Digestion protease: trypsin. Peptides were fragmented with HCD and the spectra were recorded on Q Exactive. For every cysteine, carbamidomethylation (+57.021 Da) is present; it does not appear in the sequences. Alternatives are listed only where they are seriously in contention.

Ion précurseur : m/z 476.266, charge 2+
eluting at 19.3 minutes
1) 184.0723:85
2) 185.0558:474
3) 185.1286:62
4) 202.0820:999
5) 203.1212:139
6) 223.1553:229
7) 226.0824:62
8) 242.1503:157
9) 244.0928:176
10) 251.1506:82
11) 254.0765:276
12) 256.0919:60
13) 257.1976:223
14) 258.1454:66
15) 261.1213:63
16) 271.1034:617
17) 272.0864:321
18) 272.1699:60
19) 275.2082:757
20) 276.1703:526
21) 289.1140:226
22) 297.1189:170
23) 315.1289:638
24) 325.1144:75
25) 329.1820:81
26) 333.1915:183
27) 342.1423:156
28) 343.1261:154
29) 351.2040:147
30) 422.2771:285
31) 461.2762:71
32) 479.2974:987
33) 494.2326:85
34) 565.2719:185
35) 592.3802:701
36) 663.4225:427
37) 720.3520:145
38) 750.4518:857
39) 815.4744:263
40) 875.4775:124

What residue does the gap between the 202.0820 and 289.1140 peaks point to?
The spacing of 87.0320 matches serine (S), whose residue mass is 87.0320.

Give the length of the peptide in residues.
The peptide has 9 residues.

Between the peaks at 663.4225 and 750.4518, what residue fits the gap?
The gap is 87.0293, which matches serine (S), residue mass 87.0320.

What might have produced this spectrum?
SNSAIGFKK (99%)

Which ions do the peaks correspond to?
  202.0820 b(2)
  479.2974 y(4)
  750.4518 y(7)
  275.2082 y(2)
  592.3802 y(5)
  271.1034 b(3)-H2O
  276.1703 int(FK)
  185.0558 b(2)-NH3
  663.4225 y(6)
  272.0864 b(3)-NH3
  422.2771 y(3)
  289.1140 b(3)
  257.1976 y(2)-H2O
  333.1915 int(GFK)
  242.1503 int(AIG)
  342.1423 b(4)-H2O
  343.1261 b(4)-NH3
  184.0723 b(2)-H2O
  329.1820 int(SAIG)
  261.1213 a(3)
  185.1286 int(AI)

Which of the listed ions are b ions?
b2 and b3.